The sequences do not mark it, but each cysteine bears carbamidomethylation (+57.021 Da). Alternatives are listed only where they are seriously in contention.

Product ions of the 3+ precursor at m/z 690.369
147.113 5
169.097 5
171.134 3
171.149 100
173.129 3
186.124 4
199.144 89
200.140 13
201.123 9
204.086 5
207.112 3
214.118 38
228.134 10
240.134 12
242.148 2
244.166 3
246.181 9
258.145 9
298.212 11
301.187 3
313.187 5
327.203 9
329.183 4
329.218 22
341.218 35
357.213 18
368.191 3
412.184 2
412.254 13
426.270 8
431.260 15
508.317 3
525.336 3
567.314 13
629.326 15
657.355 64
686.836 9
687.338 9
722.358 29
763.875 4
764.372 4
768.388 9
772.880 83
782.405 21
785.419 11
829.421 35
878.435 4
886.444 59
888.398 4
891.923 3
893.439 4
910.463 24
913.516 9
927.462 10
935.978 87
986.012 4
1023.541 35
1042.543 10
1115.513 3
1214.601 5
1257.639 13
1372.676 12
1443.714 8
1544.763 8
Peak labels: a2 = 171.149; b2 = 199.144; y17++ = 935.978; y14++ = 772.880; y6 = 657.355; y16++ = 886.444; VN internal = 214.118; y15++ = 829.421; y13++ = 722.358; y3-NH3 = 357.213; y4 = 431.260; y11++ = 629.326; NI-CO internal = 200.140; y11 = 1257.639; b4 = 412.254; EK-H2O internal = 240.134; y12 = 1372.676; b3 = 298.212; y7 = 785.419; y9 = 1042.543; y17-NH3++ = 927.462; NI internal = 228.134; y12++ iso1 = 687.338; y12++ = 686.836; y7-NH3 = 768.388; y8 = 913.516; EK internal = 258.145; VNI internal = 327.203; y2 = 246.181; y13 = 1443.714; y14 = 1544.763; VVNI internal = 426.270; y1 = 147.113; VVN internal = 313.187; y14-NH3++ = 764.372; VN-CO internal = 186.124; y14-H2O++ = 763.875; y6++ = 329.183; b5 = 525.336; b5-NH3 = 508.317; QPEG internal = 412.184
Potential peptides:
  VVVNITADSQEKQPEGQVK (0.99)
Monoisotopic mass: 2068.0800 Da; Neutral mass: 2068.085 Da; Order not fixed by the main ion series: S9-Q10, P14-E15, G16-Q17

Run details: Sample conditions: material: salivary glands (mature females); extract: soluble protein, trypsin digest. The proteins had been digested by trypsin. Data were collected on Q Exactive Plus.